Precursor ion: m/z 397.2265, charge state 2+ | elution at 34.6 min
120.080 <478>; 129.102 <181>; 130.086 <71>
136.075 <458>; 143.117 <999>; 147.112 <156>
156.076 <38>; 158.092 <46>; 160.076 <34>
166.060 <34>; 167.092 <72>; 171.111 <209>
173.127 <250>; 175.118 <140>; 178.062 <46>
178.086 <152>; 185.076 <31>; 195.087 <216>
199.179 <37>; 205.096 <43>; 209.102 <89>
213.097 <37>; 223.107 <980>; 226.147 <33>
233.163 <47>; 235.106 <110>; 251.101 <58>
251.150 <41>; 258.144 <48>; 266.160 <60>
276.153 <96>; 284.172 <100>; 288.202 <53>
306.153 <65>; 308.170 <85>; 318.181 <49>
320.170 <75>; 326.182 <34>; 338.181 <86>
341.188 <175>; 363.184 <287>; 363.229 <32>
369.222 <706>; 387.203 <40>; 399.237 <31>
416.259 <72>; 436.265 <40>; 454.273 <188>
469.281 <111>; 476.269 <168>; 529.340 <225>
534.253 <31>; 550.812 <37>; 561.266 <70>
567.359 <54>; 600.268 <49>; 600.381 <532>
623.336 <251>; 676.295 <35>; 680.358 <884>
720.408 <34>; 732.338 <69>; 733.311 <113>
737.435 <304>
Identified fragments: 147.112 is y1 +K, 276.153 is y2 +E, 363.184 is y3 +S, 476.269 is y4 +L, 623.336 is y5 +F, 680.358 is y6 +G, 171.111 is b2 +LG, 318.181 is b3 +F, 129.102 is y1-H2O, 130.086 is y1-NH3, 258.144 is y2-H2O, 143.117 is a2, 120.080 is immonium F
Proposed sequence: LGFLSEK, 0.98
Monoisotopic mass: 792.4382 Da | Matched intensity: 37% | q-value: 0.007 | Protein match: Bromo domain-containing protein (swsn-9, Q17581) | Protein positions: 331-337

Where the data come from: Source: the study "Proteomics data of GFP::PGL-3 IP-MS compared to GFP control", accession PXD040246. organism=Caenorhabditis elegans. Cleaved with trypsin. Spectra were recorded on Orbitrap Exploris 480 using HCD fragmentation.